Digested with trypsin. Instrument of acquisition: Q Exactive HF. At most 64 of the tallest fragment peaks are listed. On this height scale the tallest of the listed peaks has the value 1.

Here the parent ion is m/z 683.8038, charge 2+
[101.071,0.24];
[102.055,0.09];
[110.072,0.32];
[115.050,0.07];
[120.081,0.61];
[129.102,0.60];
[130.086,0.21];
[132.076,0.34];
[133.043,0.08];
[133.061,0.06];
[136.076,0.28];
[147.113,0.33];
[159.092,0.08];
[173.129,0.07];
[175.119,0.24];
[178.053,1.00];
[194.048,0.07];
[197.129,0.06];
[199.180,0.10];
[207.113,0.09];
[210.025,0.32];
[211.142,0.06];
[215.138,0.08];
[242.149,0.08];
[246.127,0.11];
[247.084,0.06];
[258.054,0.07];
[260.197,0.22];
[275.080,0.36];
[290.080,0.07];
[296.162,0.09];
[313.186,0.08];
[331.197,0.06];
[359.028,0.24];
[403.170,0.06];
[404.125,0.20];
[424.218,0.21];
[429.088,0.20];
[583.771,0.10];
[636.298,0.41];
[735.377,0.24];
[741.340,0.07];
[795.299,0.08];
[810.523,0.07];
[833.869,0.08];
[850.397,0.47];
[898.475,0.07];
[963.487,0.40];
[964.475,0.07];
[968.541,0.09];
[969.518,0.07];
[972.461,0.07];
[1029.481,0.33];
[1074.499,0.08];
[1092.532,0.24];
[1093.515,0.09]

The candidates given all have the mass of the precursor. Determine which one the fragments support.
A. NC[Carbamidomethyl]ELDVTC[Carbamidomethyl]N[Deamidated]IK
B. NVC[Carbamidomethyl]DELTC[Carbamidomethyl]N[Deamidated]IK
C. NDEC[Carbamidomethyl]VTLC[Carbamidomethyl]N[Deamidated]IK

Answer: A
Looking at matched b and y ions, we get 9 for A, 3 for B and 2 for C.

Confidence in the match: confident, 98%
Fragment matches: 147.11 y1, 260.20 y2, 636.30 y5, 735.38 y6, 850.40 y7, 963.49 y8, 1092.53 y9, 275.08 b2, 404.13 b3, 129.10 y1-H2O, 130.09 y1-NH3, 1074.50 y9-H2O, 258.05 b2-NH3, 247.08 a2, 102.06 immonium E, 133.04 immonium C(cam)